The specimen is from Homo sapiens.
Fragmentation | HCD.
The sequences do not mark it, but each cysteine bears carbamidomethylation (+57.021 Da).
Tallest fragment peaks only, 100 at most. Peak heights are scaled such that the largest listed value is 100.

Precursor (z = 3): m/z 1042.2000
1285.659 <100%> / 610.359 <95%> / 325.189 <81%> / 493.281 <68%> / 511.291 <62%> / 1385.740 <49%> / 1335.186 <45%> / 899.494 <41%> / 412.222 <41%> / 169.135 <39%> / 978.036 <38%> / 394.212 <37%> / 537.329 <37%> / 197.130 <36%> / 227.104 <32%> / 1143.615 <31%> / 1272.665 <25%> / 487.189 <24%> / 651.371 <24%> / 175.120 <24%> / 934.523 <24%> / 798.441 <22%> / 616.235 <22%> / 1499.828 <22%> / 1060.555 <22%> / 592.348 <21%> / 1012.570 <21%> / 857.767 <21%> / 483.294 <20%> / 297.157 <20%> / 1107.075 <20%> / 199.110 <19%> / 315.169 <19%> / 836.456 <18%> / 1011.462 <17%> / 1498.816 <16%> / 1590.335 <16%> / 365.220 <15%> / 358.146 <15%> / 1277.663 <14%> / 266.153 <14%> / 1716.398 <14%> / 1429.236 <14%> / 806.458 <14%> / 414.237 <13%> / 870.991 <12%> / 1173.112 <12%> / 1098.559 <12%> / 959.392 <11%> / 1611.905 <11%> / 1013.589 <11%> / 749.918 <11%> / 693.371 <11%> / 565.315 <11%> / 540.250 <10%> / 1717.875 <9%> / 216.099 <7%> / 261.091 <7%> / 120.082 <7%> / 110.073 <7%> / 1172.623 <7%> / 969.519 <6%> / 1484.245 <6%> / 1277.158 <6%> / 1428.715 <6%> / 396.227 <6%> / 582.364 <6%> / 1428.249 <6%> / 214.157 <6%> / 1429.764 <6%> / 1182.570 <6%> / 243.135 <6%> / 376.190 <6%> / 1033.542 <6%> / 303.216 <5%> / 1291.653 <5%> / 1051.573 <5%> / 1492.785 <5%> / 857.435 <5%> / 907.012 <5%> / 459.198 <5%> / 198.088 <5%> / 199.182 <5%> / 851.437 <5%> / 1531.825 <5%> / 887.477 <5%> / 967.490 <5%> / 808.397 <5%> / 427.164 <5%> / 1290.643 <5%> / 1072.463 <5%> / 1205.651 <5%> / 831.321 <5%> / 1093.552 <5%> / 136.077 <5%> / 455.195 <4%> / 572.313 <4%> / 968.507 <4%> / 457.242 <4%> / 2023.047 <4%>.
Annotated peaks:
175.120: y1 +R
303.216: y2 +K
537.329: y4 +PH
651.371: y5 +N
798.441: y6 +F
899.494: y7 +T
1012.570: y8 +L
1143.615: y9 +M
572.313: y9²⁺
1272.665: y10 +E
1385.740: y11 +L
693.371: y11²⁺
1498.816: y12 +L
749.918: y12²⁺
1611.905: y13 +L
806.458: y13²⁺
934.523: y16²⁺ +GAQ
978.036: y17²⁺ +S
1107.075: y19²⁺ +EE
1285.659: y22²⁺ +PEM
1335.186: y23²⁺ +V
1428.249: y25²⁺ +SV
969.519: y17-NH3²⁺
1033.542: y18-H2O²⁺
1098.559: y19-NH3²⁺
1277.158: y22-NH3²⁺
198.088: SGA-H2O internal
216.099: SGA internal
297.157: QSV-H2O internal
315.169: QSV internal
358.146: PEM internal
414.237: QSVV internal
487.189: PEME internal
616.235: PEMEE internal
110.073: Imm-H
120.082: Imm-F
1277.663: y22-NH3²⁺ 13C
1499.828: y12 13C
Assignment: (ac)-VQSVVPEMEESGAQLLLEMLTFNPHKR
Probability correct: 99%
Next best: nothing close
Modifications: acetylation on the N-terminus
Theoretical neutral mass: 3123.5733 Da
Explained intensity: 45%
Bonds covered: 18 of 26
From protein: Cyclin-dependent kinase 4 (CDK4, P11802)
Protein positions: 257-283
Neutral mass: 3123.578 Da